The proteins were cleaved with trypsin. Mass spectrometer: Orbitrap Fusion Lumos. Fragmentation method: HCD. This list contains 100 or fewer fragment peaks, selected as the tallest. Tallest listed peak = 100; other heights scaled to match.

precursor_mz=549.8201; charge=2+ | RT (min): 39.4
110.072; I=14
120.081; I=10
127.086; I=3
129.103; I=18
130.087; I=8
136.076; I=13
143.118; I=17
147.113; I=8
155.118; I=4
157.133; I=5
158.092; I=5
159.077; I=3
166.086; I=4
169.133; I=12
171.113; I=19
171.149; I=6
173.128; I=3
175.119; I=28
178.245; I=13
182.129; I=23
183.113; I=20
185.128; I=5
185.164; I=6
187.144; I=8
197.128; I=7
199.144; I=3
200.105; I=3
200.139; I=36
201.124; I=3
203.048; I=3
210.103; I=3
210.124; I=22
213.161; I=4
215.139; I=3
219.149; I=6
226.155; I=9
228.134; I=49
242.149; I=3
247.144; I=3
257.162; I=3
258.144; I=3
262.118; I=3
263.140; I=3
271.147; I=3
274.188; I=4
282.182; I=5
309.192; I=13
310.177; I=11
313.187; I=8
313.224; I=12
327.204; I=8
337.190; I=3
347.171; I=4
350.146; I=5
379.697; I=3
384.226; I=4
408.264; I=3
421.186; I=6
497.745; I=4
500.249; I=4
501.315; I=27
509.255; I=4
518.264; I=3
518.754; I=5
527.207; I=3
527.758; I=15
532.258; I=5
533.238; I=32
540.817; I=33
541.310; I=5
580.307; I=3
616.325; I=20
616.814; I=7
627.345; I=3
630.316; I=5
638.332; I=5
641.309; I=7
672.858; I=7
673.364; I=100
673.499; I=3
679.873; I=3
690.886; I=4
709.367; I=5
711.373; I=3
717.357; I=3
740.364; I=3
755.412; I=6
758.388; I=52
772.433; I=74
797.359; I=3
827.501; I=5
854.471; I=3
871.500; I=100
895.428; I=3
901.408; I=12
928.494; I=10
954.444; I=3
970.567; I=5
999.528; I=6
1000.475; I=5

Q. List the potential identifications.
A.
- QVVVGDNLVR - 0.99

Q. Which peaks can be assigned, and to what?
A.
mz,ion
175.119,y1
274.188,y2
501.315,y4
673.364,y6
772.433,y7
871.500,y8
970.567,y9
228.134,b2
327.204,b3
158.092,y1-NH3
257.162,y2-NH3
755.412,y7-NH3
854.471,y8-NH3
210.124,b2-H2O
309.192,b3-H2O
310.177,b3-NH3
408.264,b4-H2O
580.307,b6-H2O
200.139,a2
540.817,precursor-H2O++
171.149,VV-CO internal
185.164,LV-CO internal
199.144,VV internal
213.161,LV internal

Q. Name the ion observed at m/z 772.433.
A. m/z 772.433 is assigned as y7, that is, the last 7 residues (VGDNLVR), charge 1+.

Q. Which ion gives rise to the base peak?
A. The ion y6 accounts for m/z 673.364: the last 6 residues (GDNLVR), charge 1+.

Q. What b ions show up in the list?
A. b2 and b3.